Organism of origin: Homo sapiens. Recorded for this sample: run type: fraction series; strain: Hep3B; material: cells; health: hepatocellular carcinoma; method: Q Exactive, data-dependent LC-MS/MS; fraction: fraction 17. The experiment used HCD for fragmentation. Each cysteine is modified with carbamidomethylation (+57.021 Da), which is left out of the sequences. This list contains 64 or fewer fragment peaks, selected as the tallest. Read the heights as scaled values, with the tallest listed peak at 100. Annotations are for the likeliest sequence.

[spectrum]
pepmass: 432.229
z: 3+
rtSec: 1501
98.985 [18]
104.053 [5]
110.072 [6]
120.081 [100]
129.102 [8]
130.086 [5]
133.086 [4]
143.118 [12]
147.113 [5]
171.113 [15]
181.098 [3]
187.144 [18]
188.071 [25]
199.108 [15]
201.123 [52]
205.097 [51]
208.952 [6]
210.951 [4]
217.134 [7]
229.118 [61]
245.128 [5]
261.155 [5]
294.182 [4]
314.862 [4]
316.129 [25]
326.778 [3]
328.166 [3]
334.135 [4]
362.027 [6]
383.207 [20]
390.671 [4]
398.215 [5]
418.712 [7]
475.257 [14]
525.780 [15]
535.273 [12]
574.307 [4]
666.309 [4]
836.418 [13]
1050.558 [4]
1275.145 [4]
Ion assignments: y1 +K = 147.113, y2 +N = 261.155, y3 +H = 398.215, y4 +H = 535.273, y5 +M = 666.309, y7 +GI = 836.418, y7++ = 418.712, y8++ +L = 475.257, y9 +T = 1050.558, y9++ = 525.780, y10++ +P = 574.307, y10+++ = 383.207, b2 +FP = 245.128, y1-H2O = 129.102, y1-NH3 = 130.086, b3-H2O = 328.166, a2 = 217.134, immonium M = 104.053, immonium H = 110.072, immonium F = 120.081
Peptide call: FPTLGIMHHNK (very high)
Intensity explained: 42%; Protein: Elongation factor 1-gamma (EEF1G, P26641); Protein's organism: Homo sapiens; Residues whose order the peaks leave open: G5-I6